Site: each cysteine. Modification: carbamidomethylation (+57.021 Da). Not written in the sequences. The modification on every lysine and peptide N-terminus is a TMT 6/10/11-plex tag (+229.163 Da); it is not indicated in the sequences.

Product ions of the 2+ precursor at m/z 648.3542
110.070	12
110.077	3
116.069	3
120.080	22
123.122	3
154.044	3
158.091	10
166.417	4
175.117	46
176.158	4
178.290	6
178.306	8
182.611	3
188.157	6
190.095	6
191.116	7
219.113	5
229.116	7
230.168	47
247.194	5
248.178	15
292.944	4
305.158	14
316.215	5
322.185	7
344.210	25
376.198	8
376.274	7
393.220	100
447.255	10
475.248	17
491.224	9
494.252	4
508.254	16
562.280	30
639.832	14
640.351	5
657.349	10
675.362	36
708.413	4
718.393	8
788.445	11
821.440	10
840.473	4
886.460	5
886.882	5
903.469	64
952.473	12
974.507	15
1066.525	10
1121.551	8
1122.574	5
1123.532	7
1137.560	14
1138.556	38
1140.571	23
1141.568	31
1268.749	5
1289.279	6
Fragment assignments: 175.12 y1 | 322.19 y2 | 393.22 y3 | 821.44 y7 | 952.47 y8 | 344.21 b1 | 475.25 b2 | 562.28 b3 | 675.36 b4 | 788.45 b5 | 903.47 b6 | 974.51 b7 | 158.09 y1-NH3 | 305.16 y2-NH3 | 376.20 y3-NH3 | 491.22 y4-NH3 | 657.35 b4-H2O | 316.22 a1 | 447.26 a2 | 639.83 parent-NH3(2+) | 229.12 internal ID | 120.08 imm. F | 230.17 intact tag
Candidate: NMSIIDAFR 0.99
Calculated mass: 1294.6906 Da | Error: +2.5 ppm | Share of listed intensity explained: 64% | Bond coverage: 8 of 8 | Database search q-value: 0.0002 | Residues whose order the peaks leave open: none

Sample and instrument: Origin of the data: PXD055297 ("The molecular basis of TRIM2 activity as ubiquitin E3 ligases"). The study covers Homo sapiens and Mus musculus. Conditions of this sample: method: TMT isobaric labelling, high pH reversed-phase fractionation, nanoLC-MS/MS DDA; fraction: fraction 3. For digestion, trypsin was used. The data were collected using HCD fragmentation.